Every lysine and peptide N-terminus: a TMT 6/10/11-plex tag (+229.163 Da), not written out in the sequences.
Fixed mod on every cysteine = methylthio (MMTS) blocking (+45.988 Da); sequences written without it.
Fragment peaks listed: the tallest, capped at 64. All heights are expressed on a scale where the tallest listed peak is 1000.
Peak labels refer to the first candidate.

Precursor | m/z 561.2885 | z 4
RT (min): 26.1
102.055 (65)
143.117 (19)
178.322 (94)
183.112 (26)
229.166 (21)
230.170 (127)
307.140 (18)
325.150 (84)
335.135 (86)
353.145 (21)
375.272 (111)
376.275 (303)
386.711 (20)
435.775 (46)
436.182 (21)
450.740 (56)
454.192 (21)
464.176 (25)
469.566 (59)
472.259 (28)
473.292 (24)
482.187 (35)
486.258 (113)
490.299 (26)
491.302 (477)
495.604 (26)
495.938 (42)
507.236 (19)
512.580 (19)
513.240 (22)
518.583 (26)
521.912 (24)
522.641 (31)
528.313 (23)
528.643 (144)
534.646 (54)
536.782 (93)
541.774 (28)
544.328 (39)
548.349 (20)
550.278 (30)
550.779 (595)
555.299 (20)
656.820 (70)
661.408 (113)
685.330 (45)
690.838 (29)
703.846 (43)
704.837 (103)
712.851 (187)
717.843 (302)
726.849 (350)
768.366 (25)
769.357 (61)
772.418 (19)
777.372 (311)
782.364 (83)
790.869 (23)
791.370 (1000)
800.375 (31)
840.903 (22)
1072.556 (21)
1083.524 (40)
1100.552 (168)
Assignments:
376.275: y(1)
491.302: y(2)
661.408: y(4)
772.418: b(4)
386.711: b(4)^2
450.740: b(5)^2
486.258: b(6)^2
1100.552: b(7)
550.779: b(7)^2
656.820: b(9)^2
685.330: b(10)^2
726.849: b(11)^2
791.370: b(12)^2
840.903: b(13)^2
473.292: y(2)-18
544.328: y(3)-18
1083.524: b(7)-17
541.774: b(7)-18^2
717.843: b(11)-18^2
782.364: b(12)-18^2
1072.556: a(7)
353.145: int PDGT(-18.01)
482.187: int PDGT(-18.01)E
102.055: E immonium
230.170: intact tag
Possible identities:
  QREEQAEPDGT(-18.01)EVADK (confidence 0.80)
  QREEQAEPDGTE(-18.01)VADK (confidence 0.05)
These differ only in where the modification sits.
Measured neutral mass: 2241.125 Da

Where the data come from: Derived from Mus musculus. Sample details: strain: C57BL/6J; material: quadriceps muscle; extract: TiO2 phosphopeptide enrichment (acetyl-lysine flow-through); sex: female; mixed groups: young, aged, aged + Corylin, pooled reference. Proteins were cut into peptides with trypsin. Instrument used: Orbitrap Fusion Lumos.